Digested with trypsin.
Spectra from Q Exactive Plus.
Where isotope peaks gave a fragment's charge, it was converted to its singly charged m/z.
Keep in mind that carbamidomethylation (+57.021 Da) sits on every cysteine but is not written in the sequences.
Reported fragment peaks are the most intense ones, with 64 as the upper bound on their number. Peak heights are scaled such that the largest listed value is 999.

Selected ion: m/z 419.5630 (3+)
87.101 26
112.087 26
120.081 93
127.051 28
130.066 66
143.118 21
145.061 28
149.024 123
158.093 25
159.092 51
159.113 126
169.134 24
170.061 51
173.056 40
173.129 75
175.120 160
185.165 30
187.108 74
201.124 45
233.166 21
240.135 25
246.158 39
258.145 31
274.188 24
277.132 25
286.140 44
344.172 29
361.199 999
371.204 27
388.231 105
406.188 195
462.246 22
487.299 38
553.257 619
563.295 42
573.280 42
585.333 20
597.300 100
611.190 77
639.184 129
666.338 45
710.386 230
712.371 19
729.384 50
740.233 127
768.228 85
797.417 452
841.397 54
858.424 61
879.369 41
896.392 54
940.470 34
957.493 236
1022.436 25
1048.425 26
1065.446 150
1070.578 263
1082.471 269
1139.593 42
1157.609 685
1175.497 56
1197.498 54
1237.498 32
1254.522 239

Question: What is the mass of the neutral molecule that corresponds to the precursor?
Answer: Result 1255.667 Da; calc: (m/z − 1.00728) × 3.

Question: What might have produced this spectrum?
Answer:
* VSIVERPDWR 0.99

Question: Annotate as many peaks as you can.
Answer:
| m/z | ion |
|---|---|
| 175.12 | y1 |
| 361.20 | y2 |
| 573.28 | y4 |
| 729.38 | y5 |
| 858.42 | y6 |
| 957.49 | y7 |
| 1070.58 | y8 |
| 1157.61 | y9 |
| 187.11 | b2 |
| 158.09 | y1-NH3 |
| 344.17 | y2-NH3 |
| 841.40 | y6-NH3 |
| 940.47 | y7-NH3 |
| 1139.59 | y9-H2O |
| 159.11 | a2 |
| 173.13 | int SI-CO |
| 201.12 | int SI |
| 112.09 | immonium R-NH3 |
| 159.09 | immonium W |

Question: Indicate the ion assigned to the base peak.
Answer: The ion y2 accounts for m/z 361.199: the last 2 residues (WR), charge 1+.

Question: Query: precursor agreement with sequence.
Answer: m/z calculated: 419.5630. Resulting error: -0.1 ppm.